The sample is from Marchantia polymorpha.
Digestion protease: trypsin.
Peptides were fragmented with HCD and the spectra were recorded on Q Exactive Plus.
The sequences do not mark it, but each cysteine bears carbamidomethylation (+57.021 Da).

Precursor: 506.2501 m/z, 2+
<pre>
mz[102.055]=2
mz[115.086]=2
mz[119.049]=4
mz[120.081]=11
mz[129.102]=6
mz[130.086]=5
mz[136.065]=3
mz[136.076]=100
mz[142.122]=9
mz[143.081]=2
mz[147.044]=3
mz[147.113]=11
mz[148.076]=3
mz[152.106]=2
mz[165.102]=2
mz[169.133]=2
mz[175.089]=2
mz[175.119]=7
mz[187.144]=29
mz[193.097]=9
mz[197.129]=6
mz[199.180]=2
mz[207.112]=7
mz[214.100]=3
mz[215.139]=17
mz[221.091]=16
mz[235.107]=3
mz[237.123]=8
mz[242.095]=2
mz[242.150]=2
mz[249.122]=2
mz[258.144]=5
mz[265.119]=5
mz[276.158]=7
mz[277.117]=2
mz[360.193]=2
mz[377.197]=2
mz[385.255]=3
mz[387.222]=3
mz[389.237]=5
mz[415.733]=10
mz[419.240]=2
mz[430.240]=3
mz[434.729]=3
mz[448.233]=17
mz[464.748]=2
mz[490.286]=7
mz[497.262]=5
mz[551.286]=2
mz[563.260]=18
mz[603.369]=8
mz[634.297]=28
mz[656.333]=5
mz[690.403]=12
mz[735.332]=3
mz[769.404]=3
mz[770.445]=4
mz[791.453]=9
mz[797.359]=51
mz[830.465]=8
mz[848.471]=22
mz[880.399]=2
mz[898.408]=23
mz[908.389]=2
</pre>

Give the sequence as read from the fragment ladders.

The neutral mass is 1010.486 Da for the 2+ precursor at m/z 506.2501.

From the C-terminus, the y series, with water plus one proton (19.018) as its origin:
y1 175.119: +156.101 = R
y3 377.197: +202.078 = a gap (could be A + M, or D + S, or T + T, in either order)
y4 448.233: +71.036 = A
y5 563.260: +115.027 = D
y6 634.297: +71.037 = A
y7 797.359: +163.062 = Y
y8 898.408: +101.049 = T
Remaining mass between the last y ion and MH+: 113.08 = L/I

Reading, N- to C-terminus: LTYADA<202.078>R (unresolved stretches are given as masses). I and L are not distinguished.

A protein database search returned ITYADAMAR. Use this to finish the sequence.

MA accounts for the 202.078 gap (calc. 202.078).
The peptide's calculated mass is 1010.486 Da.

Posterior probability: 0.99
Peak identities: 136.076 imm Y, 175.119 y1, 187.144 a2, 197.129 b2-H2O, 207.112 int YA-CO, 215.139 b2, 235.107 int YA, 237.123 int TY-CO, 265.119 int TY, 360.193 b3-H2O, 377.197 y3, 448.233 y4, 563.260 y5, 634.297 y6, 797.359 y7, 880.399 y8-H2O, 898.408 y8
Another precursor seems to contribute: YGTSLTIEK (2+), giving 147.113 y1, 221.091 b2, 276.158 y2, 389.237 y3, 490.286 y4, 603.369 y5, 690.403 y6, 791.453 y7, 848.471 y8